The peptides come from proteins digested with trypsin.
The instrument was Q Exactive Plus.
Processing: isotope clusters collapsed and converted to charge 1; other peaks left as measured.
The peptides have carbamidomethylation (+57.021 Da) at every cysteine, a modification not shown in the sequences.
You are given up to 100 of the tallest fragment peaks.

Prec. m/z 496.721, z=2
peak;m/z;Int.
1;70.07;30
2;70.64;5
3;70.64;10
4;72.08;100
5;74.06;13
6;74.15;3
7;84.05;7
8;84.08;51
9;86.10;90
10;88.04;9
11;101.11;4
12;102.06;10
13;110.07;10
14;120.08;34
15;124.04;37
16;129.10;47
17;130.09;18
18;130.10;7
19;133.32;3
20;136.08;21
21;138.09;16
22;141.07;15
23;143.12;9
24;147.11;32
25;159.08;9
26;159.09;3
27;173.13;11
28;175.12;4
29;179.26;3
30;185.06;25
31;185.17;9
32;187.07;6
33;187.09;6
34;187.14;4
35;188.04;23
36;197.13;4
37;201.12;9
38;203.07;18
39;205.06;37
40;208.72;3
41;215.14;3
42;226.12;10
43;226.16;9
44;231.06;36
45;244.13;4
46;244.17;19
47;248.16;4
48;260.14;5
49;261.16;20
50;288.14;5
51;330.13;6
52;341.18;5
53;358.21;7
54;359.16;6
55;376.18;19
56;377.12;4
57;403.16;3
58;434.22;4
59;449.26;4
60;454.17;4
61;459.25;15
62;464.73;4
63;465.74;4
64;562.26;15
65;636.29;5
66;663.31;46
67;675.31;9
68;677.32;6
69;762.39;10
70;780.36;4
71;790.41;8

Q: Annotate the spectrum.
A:
147.11,y1
261.16,y2
376.18,y3
562.26,y4
663.31,y5
231.06,b2
330.13,b3
129.10,y1-H2O
130.09,y1-NH3
244.13,y2-NH3
359.16,y3-NH3
88.04,a1
203.07,a2
72.08,immonium V
74.06,immonium T
84.08,immonium K-NH3
101.11,immonium K
159.09,immonium W

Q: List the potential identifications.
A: DDVTWDNK, confident

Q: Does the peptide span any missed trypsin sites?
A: Count: 0.

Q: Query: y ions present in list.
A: y1, y2, y3, y4 and y5.